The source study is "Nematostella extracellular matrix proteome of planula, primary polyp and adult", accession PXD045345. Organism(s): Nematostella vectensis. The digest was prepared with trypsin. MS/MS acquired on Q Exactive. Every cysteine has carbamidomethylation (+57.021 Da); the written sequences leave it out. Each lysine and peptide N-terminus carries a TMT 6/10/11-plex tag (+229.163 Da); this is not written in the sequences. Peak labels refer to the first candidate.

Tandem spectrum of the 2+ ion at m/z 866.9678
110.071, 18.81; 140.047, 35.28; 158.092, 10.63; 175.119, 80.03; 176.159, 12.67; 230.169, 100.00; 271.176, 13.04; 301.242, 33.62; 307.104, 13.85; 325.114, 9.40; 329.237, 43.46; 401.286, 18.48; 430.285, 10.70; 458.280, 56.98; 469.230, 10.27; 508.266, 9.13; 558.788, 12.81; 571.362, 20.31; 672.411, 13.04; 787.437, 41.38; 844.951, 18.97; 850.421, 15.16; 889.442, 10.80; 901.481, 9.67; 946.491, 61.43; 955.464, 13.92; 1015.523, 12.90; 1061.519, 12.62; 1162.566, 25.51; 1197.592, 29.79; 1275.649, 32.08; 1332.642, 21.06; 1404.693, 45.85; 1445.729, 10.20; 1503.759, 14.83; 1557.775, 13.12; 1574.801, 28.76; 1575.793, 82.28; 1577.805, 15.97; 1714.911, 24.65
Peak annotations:
175.119 y1
401.286 y3
946.491 y8
1061.519 y9
1162.566 y10
1275.649 y11
1404.693 y12
329.237 b1
458.280 b2
571.362 b3
672.411 b4
787.437 b5
901.481 b6
1015.523 b7
1332.642 b10
1445.729 b11
158.092 y1-NH3
271.176 y2-NH3
301.242 a1
430.285 a2
230.169 whole tag
Proposed peptide: VELTDNNTSEILR
Reliability: 99%
Modifications: only the fixed ones
Formula: C70[13C]4H126N19[15N]O27
Mass error: +0.3 ppm
Share of listed intensity explained: 63%
Backbone bonds with an ion: 10 of 12